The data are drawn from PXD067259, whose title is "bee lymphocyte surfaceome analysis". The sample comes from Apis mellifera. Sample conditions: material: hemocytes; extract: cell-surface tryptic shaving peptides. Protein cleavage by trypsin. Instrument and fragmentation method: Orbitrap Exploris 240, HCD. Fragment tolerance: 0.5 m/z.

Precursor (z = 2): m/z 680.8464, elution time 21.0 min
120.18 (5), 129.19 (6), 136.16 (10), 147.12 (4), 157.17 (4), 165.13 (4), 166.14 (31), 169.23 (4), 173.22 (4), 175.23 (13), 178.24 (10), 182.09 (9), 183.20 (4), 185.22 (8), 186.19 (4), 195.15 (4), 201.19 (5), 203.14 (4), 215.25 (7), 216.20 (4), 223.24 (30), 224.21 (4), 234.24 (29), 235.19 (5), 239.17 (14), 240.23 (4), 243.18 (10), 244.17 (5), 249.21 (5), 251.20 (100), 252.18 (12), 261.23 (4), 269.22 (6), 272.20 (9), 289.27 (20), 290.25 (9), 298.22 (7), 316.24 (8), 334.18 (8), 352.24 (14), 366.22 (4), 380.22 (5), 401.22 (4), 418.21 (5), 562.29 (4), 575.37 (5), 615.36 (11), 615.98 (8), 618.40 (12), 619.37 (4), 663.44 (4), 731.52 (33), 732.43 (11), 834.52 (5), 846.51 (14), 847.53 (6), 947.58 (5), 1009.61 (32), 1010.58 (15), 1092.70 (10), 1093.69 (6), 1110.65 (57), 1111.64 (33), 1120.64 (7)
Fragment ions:
mz,ion
175.23,y1
289.27,y2
418.21,y3
618.40,y5
731.52,y6
846.51,y7
1009.61,y8
1110.65,y9
251.20,b2
352.24,b3
157.17,y1-H2O
272.20,y2-NH3
401.22,y3-NH3
1092.70,y9-H2O
615.36,y10-H2O++
234.24,b2-NH3
223.24,a2
136.16,immonium Y
619.37,y5 M+1
732.43,y6 M+1
847.53,y7 M+1
1010.58,y8 M+1
1111.64,y9 M+1
Suggested sequence: LHTYDLSIENR (99%)
PTMs: none
Precursor error: -0.0 ppm
Intensity explained: 64%
Backbone bonds with an ion: 8 of 10
Organism: Apis mellifera